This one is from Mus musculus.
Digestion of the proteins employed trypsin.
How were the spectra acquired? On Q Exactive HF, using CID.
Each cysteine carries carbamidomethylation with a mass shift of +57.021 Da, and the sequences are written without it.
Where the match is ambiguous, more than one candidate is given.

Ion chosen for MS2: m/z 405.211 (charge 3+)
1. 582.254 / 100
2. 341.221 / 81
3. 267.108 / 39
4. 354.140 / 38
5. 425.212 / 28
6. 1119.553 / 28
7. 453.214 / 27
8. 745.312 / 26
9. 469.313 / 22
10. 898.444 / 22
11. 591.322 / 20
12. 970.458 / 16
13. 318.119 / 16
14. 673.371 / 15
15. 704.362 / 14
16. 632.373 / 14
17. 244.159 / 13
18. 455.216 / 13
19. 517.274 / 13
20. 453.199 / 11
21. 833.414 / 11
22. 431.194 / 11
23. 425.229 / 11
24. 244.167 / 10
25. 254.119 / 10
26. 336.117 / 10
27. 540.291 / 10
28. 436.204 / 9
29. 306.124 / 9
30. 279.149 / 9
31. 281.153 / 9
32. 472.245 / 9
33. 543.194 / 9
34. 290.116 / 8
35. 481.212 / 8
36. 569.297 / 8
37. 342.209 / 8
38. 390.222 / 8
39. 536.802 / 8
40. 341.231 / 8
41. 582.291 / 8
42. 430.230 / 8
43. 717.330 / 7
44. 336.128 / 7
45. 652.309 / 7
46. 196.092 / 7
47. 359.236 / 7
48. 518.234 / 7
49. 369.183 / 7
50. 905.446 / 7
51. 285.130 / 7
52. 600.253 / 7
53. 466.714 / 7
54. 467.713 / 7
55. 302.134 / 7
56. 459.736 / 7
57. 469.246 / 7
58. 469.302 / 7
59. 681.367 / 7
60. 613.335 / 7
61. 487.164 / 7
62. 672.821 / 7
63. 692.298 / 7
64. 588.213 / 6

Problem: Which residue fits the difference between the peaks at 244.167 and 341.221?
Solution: Subtraction gives 97.054, which matches the residue mass of proline (P) (97.053).

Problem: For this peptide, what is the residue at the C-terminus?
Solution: Lysine (K)

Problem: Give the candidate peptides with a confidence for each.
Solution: HESVEYKPPK
Match probability: 99%

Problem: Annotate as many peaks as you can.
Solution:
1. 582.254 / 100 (b5)
2. 341.221 / 81 (y3)
3. 267.108 / 39 (b2)
4. 354.140 / 38 (b3)
5. 425.212 / 28 (a4)
6. 1119.553 / 28 (?)
7. 453.214 / 27 (b4)
8. 745.312 / 26 (b6)
9. 469.313 / 22 (y4)
10. 898.444 / 22 (?)
11. 591.322 / 20 (?)
12. 970.458 / 16 (b8)
13. 318.119 / 16 (?)
14. 673.371 / 15 (?)
15. 704.362 / 14 (?)
16. 632.373 / 14 (y5)
17. 244.159 / 13 (?)
18. 455.216 / 13 (?)
19. 517.274 / 13 (?)
20. 453.199 / 11 (?)
21. 833.414 / 11 (?)
22. 431.194 / 11 (?)
23. 425.229 / 11 (?)
24. 244.167 / 10 (y2)
25. 254.119 / 10 (?)
26. 336.117 / 10 (?)
27. 540.291 / 10 (?)
28. 436.204 / 9 (?)
29. 306.124 / 9 (?)
30. 279.149 / 9 (?)
31. 281.153 / 9 (?)
32. 472.245 / 9 (?)
33. 543.194 / 9 (?)
34. 290.116 / 8 (?)
35. 481.212 / 8 (?)
36. 569.297 / 8 (?)
37. 342.209 / 8 (?)
38. 390.222 / 8 (?)
39. 536.802 / 8 (?)
40. 341.231 / 8 (?)
41. 582.291 / 8 (?)
42. 430.230 / 8 (?)
43. 717.330 / 7 (?)
44. 336.128 / 7 (b3-H2O)
45. 652.309 / 7 (?)
46. 196.092 / 7 (?)
47. 359.236 / 7 (?)
48. 518.234 / 7 (?)
49. 369.183 / 7 (?)
50. 905.446 / 7 (?)
51. 285.130 / 7 (?)
52. 600.253 / 7 (?)
53. 466.714 / 7 (?)
54. 467.713 / 7 (?)
55. 302.134 / 7 (?)
56. 459.736 / 7 (?)
57. 469.246 / 7 (?)
58. 469.302 / 7 (?)
59. 681.367 / 7 (?)
60. 613.335 / 7 (?)
61. 487.164 / 7 (?)
62. 672.821 / 7 (?)
63. 692.298 / 7 (?)
64. 588.213 / 6 (?)

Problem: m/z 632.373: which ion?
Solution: The peak at m/z 632.373 belongs to y5, i.e. the last 5 residues (YKPPK), charge 1+.